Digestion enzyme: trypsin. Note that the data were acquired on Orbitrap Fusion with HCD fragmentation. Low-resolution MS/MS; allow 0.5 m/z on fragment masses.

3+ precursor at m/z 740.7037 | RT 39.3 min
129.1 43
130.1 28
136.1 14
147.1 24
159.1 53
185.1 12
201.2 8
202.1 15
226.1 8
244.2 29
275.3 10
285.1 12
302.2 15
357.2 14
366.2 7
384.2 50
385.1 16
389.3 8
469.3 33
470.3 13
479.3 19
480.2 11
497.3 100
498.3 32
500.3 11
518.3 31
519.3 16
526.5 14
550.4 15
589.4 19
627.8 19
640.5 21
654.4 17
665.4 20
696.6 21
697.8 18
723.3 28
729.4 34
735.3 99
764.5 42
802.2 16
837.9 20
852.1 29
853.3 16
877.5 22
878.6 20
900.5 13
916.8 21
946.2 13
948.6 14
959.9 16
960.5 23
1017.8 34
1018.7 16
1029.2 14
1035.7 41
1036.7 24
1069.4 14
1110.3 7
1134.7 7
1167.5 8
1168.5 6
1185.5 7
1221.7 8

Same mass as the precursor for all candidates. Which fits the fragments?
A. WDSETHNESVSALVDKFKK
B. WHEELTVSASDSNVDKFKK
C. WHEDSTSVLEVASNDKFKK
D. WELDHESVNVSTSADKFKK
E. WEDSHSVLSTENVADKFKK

Candidate A. Looking at matched b and y ions, we get 19 for A, 10 for B, 9 for C, 7 for D and 7 for E.

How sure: confident
Labelled peaks:
129.1  y1-H2O+
147.1  y1+
159.1  immonium W
275.3  y2+
302.2  b2+
389.3  b3+
500.3  b8++ or b4-H2O+
518.3  b4+ or y9++
550.4  y4+
627.8  b11-H2O++
640.5  y17+++
665.4  y5+
764.5  y6+
852.1  y15++
877.5  y7+
916.8  y16++
948.6  y8+
959.9  y17++
1017.8  y18++
1035.7  y9+
1036.7  y9+ 13C
1134.7  y10+
1167.5  b10-H2O+
1185.5  b10+
1221.7  y11+